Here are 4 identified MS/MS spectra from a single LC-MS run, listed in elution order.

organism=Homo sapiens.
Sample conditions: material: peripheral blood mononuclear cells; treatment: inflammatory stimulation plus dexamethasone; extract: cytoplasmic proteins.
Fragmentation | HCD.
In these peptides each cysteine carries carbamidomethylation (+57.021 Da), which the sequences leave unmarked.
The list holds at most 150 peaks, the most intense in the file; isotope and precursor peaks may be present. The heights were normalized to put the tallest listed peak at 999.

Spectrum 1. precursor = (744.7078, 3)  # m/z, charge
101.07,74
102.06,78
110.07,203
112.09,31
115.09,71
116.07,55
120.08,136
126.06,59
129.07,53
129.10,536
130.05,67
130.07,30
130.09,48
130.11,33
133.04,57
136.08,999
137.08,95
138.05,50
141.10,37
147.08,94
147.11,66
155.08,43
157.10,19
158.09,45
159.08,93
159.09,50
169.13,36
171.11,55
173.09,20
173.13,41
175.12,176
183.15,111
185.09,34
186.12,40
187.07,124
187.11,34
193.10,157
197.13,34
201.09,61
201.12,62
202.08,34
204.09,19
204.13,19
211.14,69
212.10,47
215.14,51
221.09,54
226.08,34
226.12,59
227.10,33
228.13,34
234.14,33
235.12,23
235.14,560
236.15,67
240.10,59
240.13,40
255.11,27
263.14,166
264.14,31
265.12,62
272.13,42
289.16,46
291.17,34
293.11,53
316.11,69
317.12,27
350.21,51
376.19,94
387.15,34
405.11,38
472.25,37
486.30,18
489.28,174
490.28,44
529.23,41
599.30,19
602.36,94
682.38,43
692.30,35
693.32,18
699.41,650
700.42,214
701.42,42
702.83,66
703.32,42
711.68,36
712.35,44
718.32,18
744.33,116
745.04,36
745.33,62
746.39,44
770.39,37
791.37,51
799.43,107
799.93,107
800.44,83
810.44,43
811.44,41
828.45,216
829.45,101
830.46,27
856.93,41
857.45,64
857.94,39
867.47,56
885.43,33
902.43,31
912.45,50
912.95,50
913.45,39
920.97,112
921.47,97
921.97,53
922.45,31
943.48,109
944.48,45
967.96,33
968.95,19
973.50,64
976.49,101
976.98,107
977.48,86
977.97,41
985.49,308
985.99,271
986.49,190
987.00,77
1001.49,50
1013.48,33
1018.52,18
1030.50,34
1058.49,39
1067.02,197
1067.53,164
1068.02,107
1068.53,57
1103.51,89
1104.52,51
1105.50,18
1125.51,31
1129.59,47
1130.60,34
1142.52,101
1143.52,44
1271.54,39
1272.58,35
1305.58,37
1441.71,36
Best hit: VYEQDRPLKCDEPILSNR
Probability: 99%
Alternative assignments: none found
Annotation: [(175.12, "y1"), (289.16, "y2"), (376.19, "y3"), (489.28, "y4"), (602.36, "y5"), (699.41, "y6"), (350.21, "y6++"), (828.45, "y7"), (943.48, "y8"), (472.25, "y8++"), (1103.51, "y9"), (799.43, "y13++"), (856.93, "y14++"), (920.97, "y15++"), (985.49, "y16++"), (1067.02, "y17++"), (263.14, "b2"), (791.37, "b6"), (1001.49, "b8"), (1129.59, "b9"), (702.83, "b11++"), (158.09, "y1-NH3"), (272.13, "y2-NH3"), (682.38, "y6-NH3"), (912.45, "y15-NH3++"), (976.49, "y16-H2O++"), (976.98, "y16-NH3++"), (235.14, "a2"), (973.50, "a8"), (173.13, "int(LS-CO)"), (183.15, "int(PL-CO)"), (201.12, "int(LS)"), (202.08, "int(SN)"), (211.14, "int(PL)"), (227.10, "int(EP)"), (265.12, "int(YE-CO)"), (293.11, "int(YE)"), (405.11, "int(CDE)"), (529.23, "int(EQDR)"), (101.07, "Imm-Q"), (102.06, "Imm-E"), (112.09, "Imm-R-NH3"), (133.04, "Imm-C(cam)"), (136.08, "Imm-Y"), (137.08, "Imm-Y M+1"), (236.15, "a2 M+1"), (264.14, "b2 M+1"), (490.28, "y4 M+1"), (700.42, "y6 M+1"), (701.42, "y6 M+2"), (703.32, "b11++ M+1"), (829.45, "y7 M+1"), (830.46, "y7 M+2"), (912.95, "y15-NH3++ M+1"), (913.45, "y15-NH3++ M+2"), (921.47, "y15++ M+1"), (977.48, "y16-NH3++ M+1"), (977.97, "y16-NH3++ M+2"), (985.99, "y16++ M+1"), (986.49, "y16++ M+2"), (987.00, "y16++ M+3"), (1067.53, "y17++ M+1"), (1068.02, "y17++ M+2"), (1068.53, "y17++ M+3"), (1104.52, "y9 M+1"), (1130.60, "b9 M+1")]

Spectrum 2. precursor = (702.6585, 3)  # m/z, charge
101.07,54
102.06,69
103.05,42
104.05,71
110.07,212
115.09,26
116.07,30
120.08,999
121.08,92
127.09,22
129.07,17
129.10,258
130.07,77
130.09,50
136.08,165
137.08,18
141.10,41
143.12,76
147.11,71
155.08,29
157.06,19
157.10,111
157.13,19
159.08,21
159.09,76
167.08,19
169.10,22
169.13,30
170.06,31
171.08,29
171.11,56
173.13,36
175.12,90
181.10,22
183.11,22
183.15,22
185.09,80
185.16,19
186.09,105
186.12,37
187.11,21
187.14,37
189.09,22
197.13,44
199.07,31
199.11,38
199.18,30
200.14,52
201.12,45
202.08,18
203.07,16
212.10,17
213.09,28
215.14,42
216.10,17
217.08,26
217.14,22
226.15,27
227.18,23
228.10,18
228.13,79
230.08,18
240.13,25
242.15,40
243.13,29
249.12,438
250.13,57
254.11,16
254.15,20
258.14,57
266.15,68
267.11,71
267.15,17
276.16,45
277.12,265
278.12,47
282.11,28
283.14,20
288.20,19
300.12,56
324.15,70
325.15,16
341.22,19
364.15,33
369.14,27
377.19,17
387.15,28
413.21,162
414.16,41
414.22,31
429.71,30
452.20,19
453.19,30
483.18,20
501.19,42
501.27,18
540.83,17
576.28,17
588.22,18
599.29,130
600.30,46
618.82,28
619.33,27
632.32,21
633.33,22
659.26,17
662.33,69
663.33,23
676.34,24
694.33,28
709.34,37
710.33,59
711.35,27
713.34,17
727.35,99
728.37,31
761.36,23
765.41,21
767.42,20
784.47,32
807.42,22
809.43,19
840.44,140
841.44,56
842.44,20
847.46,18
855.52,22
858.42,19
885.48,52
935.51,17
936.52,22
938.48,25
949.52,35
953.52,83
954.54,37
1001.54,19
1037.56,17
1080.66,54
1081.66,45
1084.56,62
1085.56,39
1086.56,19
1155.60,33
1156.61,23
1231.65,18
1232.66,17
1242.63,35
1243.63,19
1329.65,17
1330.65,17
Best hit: FESPSDNSSAMLLQWHEK
Probability: 99%
Alternative assignments: none found
Annotation: [(147.11, "y1"), (276.16, "y2"), (413.21, "y3"), (599.29, "y4"), (727.35, "y5"), (840.44, "y6"), (953.52, "y7"), (1084.56, "y8"), (1155.60, "y9"), (1242.63, "y10"), (277.12, "b2"), (364.15, "b3"), (129.10, "y1-H2O"), (130.09, "y1-NH3"), (258.14, "y2-H2O"), (709.34, "y5-H2O"), (710.33, "y5-NH3"), (935.51, "y7-H2O"), (713.34, "y12-H2O++"), (249.12, "a2"), (157.10, "int(SP-CO)"), (159.08, "int(SA)"), (167.08, "int(SP-H2O)"), (185.09, "int(SP)"), (189.09, "int(ES-CO)"), (199.07, "int(ES-H2O)"), (199.18, "int(LL-CO)"), (202.08, "int(NS)"), (203.07, "int(SD)"), (217.08, "int(ES)"), (227.18, "int(LL)"), (230.08, "int(DN)"), (242.15, "int(LQ)"), (267.11, "int(HE)"), (282.11, "int(PSD-H2O)"), (300.12, "int(PSD)"), (324.15, "int(WH)"), (387.15, "int(SPSD)"), (414.16, "int(PSDN)"), (453.19, "int(WHE)"), (501.19, "int(PSDNS)"), (101.07, "Imm-Q"), (102.06, "Imm-E"), (104.05, "Imm-M"), (110.07, "Imm-H"), (120.08, "Imm-F"), (159.09, "Imm-W"), (121.08, "Imm-F M+1"), (250.13, "a2 M+1"), (278.12, "b2 M+1"), (325.15, "int(WH) M+1"), (414.22, "y3 M+1"), (600.30, "y4 M+1"), (841.44, "y6 M+1"), (842.44, "y6 M+2"), (1085.56, "y8 M+1"), (1086.56, "y8 M+2"), (1156.61, "y9 M+1"), (1243.63, "y10 M+1")]

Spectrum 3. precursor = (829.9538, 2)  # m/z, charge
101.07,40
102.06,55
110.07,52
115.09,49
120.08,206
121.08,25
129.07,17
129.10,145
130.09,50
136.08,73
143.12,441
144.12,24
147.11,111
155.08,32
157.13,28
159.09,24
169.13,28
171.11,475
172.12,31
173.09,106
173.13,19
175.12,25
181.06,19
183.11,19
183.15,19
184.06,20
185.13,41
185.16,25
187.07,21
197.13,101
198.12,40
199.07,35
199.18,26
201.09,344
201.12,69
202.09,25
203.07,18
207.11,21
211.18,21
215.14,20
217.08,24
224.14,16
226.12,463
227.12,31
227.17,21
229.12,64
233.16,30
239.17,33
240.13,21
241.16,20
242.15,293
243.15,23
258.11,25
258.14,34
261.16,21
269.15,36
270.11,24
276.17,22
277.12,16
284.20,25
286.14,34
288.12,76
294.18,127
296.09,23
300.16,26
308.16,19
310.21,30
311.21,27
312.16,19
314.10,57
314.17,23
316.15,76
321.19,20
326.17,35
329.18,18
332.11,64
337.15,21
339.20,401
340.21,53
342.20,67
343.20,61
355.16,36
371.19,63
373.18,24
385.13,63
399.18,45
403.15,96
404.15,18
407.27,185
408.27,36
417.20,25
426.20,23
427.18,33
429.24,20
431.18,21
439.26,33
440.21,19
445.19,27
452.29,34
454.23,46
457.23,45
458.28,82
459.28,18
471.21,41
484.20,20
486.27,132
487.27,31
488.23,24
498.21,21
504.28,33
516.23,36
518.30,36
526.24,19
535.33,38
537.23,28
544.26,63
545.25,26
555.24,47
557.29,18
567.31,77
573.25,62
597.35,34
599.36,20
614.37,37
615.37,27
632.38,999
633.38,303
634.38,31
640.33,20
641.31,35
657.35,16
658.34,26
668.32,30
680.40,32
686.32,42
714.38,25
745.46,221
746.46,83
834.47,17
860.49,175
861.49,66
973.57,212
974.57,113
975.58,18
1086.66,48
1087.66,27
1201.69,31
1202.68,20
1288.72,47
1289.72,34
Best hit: GLAESDIIDIPQLFK
Probability: 99%
Alternative assignments: none found
Annotation: [(147.11, "y1"), (294.18, "y2"), (407.27, "y3"), (535.33, "y4"), (632.38, "y5"), (745.46, "y6"), (860.49, "y7"), (973.57, "y8"), (1086.66, "y9"), (1201.69, "y10"), (1288.72, "y11"), (171.11, "b2"), (242.15, "b3"), (371.19, "b4"), (573.25, "b6"), (129.10, "y1-H2O"), (130.09, "y1-NH3"), (276.17, "y2-H2O"), (518.30, "y4-NH3"), (224.14, "b3-H2O"), (555.24, "b6-H2O"), (668.32, "b7-H2O"), (143.12, "a2"), (343.20, "a4"), (157.13, "int(LA-CO)"), (173.09, "int(AE-CO)"), (185.13, "int(LA)"), (198.12, "int(PQ-CO)"), (199.07, "int(ES-H2O)"), (199.18, "int(II-CO)"), (201.09, "int(AE)"), (201.12, "int(DI-CO)"), (203.07, "int(SD)"), (217.08, "int(ES)"), (226.12, "int(PQ)"), (227.17, "int(II)"), (229.12, "int(DI)"), (233.16, "int(LF-CO)"), (261.16, "int(LF)"), (270.11, "int(AES-H2O)"), (288.12, "int(AES)"), (314.10, "int(ESD-H2O)"), (314.17, "int(LAE)"), (316.15, "int(SDI)"), (326.17, "int(DIP)"), (332.11, "int(ESD)"), (339.20, "int(IPQ)"), (342.20, "int(DII)"), (403.15, "int(AESD)"), (439.26, "int(IDIP)"), (445.19, "int(ESDI)"), (452.29, "int(IPQL)"), (454.23, "int(DIPQ)"), (457.23, "int(DIID)"), (486.27, "int(PQLF)"), (101.07, "Imm-Q"), (102.06, "Imm-E"), (120.08, "Imm-F"), (121.08, "Imm-F M+1"), (144.12, "a2 M+1"), (172.12, "b2 M+1"), (202.09, "int(AE) M+1"), (227.12, "int(PQ) M+1"), (243.15, "b3 M+1"), (340.21, "int(IPQ) M+1"), (404.15, "int(AESD) M+1"), (408.27, "y3 M+1"), (487.27, "int(PQLF) M+1"), (633.38, "y5 M+1"), (634.38, "y5 M+2"), (746.46, "y6 M+1"), (861.49, "y7 M+1"), (974.57, "y8 M+1"), (975.58, "y8 M+2"), (1087.66, "y9 M+1"), (1289.72, "y11 M+1")]

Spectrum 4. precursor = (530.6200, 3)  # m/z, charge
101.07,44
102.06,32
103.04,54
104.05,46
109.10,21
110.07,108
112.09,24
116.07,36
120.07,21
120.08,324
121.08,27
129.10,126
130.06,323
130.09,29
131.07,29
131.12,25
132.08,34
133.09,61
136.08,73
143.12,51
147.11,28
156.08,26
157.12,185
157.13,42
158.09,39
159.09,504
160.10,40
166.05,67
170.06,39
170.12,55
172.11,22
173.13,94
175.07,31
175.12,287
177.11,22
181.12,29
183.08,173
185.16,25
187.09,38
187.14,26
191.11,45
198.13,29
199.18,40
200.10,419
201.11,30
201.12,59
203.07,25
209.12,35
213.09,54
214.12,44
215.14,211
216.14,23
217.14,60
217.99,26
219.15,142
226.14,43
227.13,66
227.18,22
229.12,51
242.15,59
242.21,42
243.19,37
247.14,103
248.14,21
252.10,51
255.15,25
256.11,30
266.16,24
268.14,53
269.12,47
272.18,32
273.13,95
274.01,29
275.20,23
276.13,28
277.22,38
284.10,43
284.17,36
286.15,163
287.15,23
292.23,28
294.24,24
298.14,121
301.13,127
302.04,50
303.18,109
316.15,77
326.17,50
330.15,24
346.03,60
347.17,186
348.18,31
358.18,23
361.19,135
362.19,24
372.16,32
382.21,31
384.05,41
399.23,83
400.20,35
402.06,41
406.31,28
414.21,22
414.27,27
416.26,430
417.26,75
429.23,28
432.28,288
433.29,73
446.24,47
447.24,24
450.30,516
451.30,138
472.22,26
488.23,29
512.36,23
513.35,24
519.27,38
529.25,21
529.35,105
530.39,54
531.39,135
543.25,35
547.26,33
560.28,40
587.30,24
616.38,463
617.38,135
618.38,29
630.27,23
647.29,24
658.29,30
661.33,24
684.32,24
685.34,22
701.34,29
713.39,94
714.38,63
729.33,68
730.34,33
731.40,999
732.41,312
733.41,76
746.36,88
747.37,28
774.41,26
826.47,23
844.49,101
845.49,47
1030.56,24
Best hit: AQFVNWIDSIIQR
Probability: 99%
Alternative assignments: none found
Annotation: [(175.12, "y1"), (303.18, "y2"), (416.26, "y3"), (616.38, "y5"), (731.40, "y6"), (844.49, "y7"), (1030.56, "y8"), (200.10, "b2"), (347.17, "b3"), (446.24, "b4"), (560.28, "b5"), (746.36, "b6"), (158.09, "y1-NH3"), (286.15, "y2-NH3"), (399.23, "y3-NH3"), (713.39, "y6-H2O"), (826.47, "y7-H2O"), (183.08, "b2-NH3"), (330.15, "b3-NH3"), (543.25, "b5-NH3"), (729.33, "b6-NH3"), (173.13, "int(SI-CO)"), (175.07, "int(DS-CO)"), (199.18, "int(II-CO)"), (201.12, "int(SI)"), (203.07, "int(DS)"), (214.12, "int(VN)"), (219.15, "int(FV-CO)"), (227.18, "int(II)"), (229.12, "int(ID)"), (242.15, "int(IQ)"), (247.14, "int(FV)"), (273.13, "int(NW-CO)"), (276.13, "int(QF)"), (298.14, "int(IDS-H2O)"), (301.13, "int(NW)"), (316.15, "int(IDS)"), (361.19, "int(FVN)"), (400.20, "int(VNW)"), (414.21, "int(NWI)"), (101.07, "Imm-Q"), (112.09, "Imm-R-NH3"), (120.08, "Imm-F"), (159.09, "Imm-W"), (121.08, "Imm-F M+1"), (160.10, "Imm-W M+1"), (201.11, "b2 M+1"), (287.15, "y2-NH3 M+1"), (348.18, "b3 M+1"), (362.19, "int(FVN) M+1"), (417.26, "y3 M+1"), (447.24, "b4 M+1"), (617.38, "y5 M+1"), (618.38, "y5 M+2"), (730.34, "b6-NH3 M+1"), (732.41, "y6 M+1"), (733.41, "y6 M+2"), (747.37, "b6 M+1"), (845.49, "y7 M+1")]